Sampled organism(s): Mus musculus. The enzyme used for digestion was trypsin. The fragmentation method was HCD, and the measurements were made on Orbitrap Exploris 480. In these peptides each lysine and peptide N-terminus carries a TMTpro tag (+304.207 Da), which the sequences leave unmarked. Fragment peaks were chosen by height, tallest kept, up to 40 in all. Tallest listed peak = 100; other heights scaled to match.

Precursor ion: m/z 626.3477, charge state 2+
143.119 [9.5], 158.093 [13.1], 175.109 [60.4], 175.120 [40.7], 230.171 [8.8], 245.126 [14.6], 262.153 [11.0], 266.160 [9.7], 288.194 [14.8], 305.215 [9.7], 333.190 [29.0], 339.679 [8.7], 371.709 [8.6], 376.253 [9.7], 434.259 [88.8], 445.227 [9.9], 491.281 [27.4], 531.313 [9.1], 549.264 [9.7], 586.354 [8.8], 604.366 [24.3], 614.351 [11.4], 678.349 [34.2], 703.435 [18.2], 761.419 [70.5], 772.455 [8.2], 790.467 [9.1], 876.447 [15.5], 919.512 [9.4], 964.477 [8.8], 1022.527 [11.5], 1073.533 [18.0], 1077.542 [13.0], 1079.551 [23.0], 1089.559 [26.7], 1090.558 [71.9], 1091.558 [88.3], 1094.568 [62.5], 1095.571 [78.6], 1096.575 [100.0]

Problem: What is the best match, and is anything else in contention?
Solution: ADIVSEASR [very strong]

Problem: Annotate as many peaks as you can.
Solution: 761.419 y7, 175.120 y1, 333.190 y3, 491.281 b2, 604.366 b3, 703.435 b4, 876.447 y8, 245.126 y2-NH3, 158.093 y1-NH3, 262.153 y2, 376.253 b1, 305.215 intact tag, 549.264 y5, 919.512 b6, 790.467 b5, 586.354 b3-H2O, 772.455 b5-H2O

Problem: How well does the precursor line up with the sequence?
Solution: Against the calculated m/z of 626.3468, the error is +1.4 ppm.